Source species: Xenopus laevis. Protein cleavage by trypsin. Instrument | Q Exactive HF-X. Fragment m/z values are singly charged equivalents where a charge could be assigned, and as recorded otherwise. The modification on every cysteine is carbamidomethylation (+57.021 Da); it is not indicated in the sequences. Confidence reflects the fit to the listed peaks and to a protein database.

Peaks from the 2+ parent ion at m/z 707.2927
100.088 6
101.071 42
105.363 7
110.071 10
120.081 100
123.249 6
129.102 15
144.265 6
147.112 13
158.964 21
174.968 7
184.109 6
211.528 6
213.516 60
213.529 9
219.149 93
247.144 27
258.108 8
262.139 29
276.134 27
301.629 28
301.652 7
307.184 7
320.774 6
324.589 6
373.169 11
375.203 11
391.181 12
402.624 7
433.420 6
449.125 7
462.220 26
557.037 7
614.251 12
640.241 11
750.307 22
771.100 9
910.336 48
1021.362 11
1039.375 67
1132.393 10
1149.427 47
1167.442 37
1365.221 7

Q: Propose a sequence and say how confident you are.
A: VFQECCQAEDK - firm

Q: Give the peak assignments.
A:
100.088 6 unknown
101.071 42 immonium Q
105.363 7 unknown
110.071 10 unknown
120.081 100 immonium F
123.249 6 unknown
129.102 15 y(1)-H2O
144.265 6 unknown
147.112 13 y(1)
158.964 21 unknown
174.968 7 unknown
184.109 6 unknown
211.528 6 unknown
213.516 60 unknown
213.529 9 unknown
219.149 93 a(2)
247.144 27 b(2)
258.108 8 int QE
262.139 29 y(2)
276.134 27 int FQ
301.629 28 unknown
301.652 7 unknown
307.184 7 unknown
320.774 6 unknown
324.589 6 unknown
373.169 11 y(3)-H2O
375.203 11 b(3)
391.181 12 y(3)
402.624 7 unknown
433.420 6 unknown
449.125 7 int CCQ
462.220 26 y(4)
557.037 7 unknown
614.251 12 unknown
640.241 11 unknown
750.307 22 y(6)
771.100 9 unknown
910.336 48 y(7)
1021.362 11 y(8)-H2O
1039.375 67 y(8)
1132.393 10 unknown
1149.427 47 y(9)-H2O
1167.442 37 y(9)
1365.221 7 unknown

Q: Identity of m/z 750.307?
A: m/z 750.307, ion y(6), the last 6 residues (CQAEDK), charge 1+.

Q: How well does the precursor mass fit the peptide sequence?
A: m/z (calc) = 707.2923; error = +0.6 ppm.

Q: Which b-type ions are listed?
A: b2 and b3.

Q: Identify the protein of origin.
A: Albumin (ALB, P02769, Bos taurus), residues 187 to 197.